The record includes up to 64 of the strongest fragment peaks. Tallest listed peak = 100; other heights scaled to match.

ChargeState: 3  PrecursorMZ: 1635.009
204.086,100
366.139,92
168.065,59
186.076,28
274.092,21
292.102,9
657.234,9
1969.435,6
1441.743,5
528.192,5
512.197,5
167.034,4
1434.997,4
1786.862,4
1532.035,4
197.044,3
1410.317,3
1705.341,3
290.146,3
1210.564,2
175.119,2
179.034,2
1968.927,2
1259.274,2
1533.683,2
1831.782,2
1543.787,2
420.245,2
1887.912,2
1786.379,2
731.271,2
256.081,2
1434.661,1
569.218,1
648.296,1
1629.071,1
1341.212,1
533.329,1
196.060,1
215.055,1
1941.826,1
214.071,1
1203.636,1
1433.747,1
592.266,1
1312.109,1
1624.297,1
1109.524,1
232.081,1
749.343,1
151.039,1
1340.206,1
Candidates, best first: none found
Precursor neutral mass: 4902.005 Da

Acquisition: The peptides result from digestion with trypsin. Which fragmentation method? HCD.